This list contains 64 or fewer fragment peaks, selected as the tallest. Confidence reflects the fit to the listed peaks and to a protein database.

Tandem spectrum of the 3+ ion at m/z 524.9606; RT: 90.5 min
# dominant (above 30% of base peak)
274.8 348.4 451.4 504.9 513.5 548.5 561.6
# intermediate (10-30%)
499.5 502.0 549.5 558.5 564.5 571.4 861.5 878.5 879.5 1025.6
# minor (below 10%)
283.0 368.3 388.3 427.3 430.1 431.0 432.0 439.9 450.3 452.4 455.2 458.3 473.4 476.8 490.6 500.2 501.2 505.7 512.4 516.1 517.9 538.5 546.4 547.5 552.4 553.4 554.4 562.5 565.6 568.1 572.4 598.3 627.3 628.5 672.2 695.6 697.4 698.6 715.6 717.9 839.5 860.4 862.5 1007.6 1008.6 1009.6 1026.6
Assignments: 451.4 = y1; 548.5 = y2; 274.8 = y2 2+; 695.6 = y3; 348.4 = y3 2+; 473.4 = y5 2+; 502.0 = y6 2+; 558.5 = y7 2+; 458.3 = b4; 571.4 = b5; 628.5 = b6; 878.5 = b8; 439.9 = b8 2+; 1025.6 = b9; 513.5 = b9 2+; 561.6 = b10 2+; 1007.6 = b9-H2O; 1008.6 = b9-NH3; 452.4 = y1 isotope; 549.5 = y2 isotope; 572.4 = b5 isotope; 879.5 = b8 isotope; 1009.6 = b9-NH3 isotope; 1026.6 = b9 isotope
Best hit: TENLLGSYFPK[TMTpro]
Estimated confidence: 0.99
Chemical formula: C67[13C]7H114N14[15N]2O21
Calculated monoisotopic mass: 1571.8520 Da
Cleavages seen: 6 of 10
Protein: Proteasome activator complex subunit 1 (PSME1, Q06323)
Order not shown by the fragments: T1-L4, S7-Y8

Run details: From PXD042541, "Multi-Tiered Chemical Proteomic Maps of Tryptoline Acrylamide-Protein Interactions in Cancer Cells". Source organism: Homo sapiens. The peptides result from digestion with trypsin. Fragmentation mode: CID. Expect fragment mass errors of up to 0.5 m/z.